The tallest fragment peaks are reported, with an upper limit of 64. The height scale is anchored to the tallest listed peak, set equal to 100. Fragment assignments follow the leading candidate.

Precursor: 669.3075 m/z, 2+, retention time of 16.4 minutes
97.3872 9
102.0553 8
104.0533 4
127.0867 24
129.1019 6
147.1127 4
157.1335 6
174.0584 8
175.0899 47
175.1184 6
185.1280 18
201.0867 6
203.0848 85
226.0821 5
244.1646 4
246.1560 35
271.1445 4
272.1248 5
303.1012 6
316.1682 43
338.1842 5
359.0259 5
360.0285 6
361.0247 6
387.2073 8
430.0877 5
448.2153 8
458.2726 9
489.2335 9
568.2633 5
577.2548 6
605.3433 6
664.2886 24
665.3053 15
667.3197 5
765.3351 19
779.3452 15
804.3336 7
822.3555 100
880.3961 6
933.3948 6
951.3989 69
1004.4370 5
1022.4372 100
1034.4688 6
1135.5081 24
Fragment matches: y1 +R (175.1184); y2 +A (246.1560); y4 +SD (448.2153); y5 +E (577.2548); y6 +S (664.2886); y7 +T (765.3351); y8 +G (822.3555); y9 +E (951.3989); y10 +A (1022.4372); y11++ +I (568.2633); b2 +AM (203.0848); b3 +I (316.1682); b4 +A (387.2073); y9-H2O (933.3948); a2 (175.0899); int. IA-CO (157.1335); int. IA (185.1280); int. AE (201.0867); immonium E (102.0553); immonium M (104.0533)
Possible peptides: {"AMIAEGTSESDAR": "90%"}
Modifications: none
Formula: C52H88N16O23S
Calculated monoisotopic mass: 1336.5929 Da
Precursor mass error: +5.6 ppm
Matched intensity: 74%
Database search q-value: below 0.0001

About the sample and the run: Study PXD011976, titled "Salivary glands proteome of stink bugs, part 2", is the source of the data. Sampled organism(s): Nezara viridula. Experimental condition: material: salivary glands; sex and stage: mature female; extract: soluble protein extract, trypsin digest. Enzymatic digestion was performed using trypsin. Instrument = Q Exactive Plus.